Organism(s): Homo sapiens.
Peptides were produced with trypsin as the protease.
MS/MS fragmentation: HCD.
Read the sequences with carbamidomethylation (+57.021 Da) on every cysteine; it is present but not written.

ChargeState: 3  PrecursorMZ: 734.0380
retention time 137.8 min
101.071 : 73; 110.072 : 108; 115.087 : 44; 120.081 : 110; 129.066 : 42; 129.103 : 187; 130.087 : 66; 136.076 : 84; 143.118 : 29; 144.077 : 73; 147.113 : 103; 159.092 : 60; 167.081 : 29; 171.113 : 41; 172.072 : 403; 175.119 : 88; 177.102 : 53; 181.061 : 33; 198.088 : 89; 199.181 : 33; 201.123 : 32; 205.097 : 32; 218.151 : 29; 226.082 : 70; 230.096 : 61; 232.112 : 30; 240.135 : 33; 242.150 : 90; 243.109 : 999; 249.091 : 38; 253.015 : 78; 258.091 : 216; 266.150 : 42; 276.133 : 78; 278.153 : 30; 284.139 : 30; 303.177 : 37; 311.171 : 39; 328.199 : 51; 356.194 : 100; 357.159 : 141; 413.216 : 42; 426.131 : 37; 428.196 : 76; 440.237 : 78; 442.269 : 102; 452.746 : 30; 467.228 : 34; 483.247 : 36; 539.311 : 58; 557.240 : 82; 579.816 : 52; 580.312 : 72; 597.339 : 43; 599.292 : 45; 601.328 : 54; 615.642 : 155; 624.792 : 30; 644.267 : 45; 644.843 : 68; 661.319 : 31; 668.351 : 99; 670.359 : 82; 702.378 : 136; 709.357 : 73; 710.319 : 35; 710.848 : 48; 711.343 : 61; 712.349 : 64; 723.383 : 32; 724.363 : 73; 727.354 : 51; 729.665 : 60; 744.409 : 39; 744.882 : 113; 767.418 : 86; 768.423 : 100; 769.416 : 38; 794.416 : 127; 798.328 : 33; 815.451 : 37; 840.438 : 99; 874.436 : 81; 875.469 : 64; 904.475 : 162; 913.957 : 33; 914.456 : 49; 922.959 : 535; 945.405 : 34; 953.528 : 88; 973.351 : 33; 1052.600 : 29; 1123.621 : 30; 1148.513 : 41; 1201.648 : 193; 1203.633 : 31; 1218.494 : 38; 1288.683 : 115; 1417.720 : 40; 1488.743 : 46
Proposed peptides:
- [+43.0058]-QALPCVAESPTVHVEVHQR 0.99
Modified residues: carbamylation on the N-terminus | Chemical formula: C93H150N30O30S | Calculated monoisotopic mass: 2199.0855 Da | Backbone bonds with an ion: 16 of 18 | Protein match: Pachytene checkpoint protein 2 homolog (TRIP13, Q15645) | Measured neutral mass: 2199.092 Da
Explained peaks:
b_2: 243.109
y_16++: 922.959
b_1: 172.072
internal PC: 258.091
y_10: 1201.648
y_7: 904.475
y_16+++: 615.642
internal PCV: 357.159
y_14++: 794.416
y_11: 1288.683
y_13++: 744.882
H immonium: 110.072
b_3: 356.194
y_5: 668.351
y_1: 175.119
y_6: 767.418
internal PCVAE: 557.240
y_15++: 874.436
y_3: 440.237
internal PCVA: 428.196
y_12++: 709.357
Q immonium: 101.071
a_1: 144.077
b_2-NH3: 226.082
y_11++: 644.843
b_6: 712.349
internal PC-CO: 230.096
y_4: 539.311
y_10++: 601.328
a_3: 328.199
y_16-NH3++: 914.456
y_13: 1488.743
internal VA: 171.113
y_12: 1417.720
y_2: 303.177
y_16-H2O++: 913.957
internal TV: 201.123
y_7++: 452.746
internal VA-CO: 143.118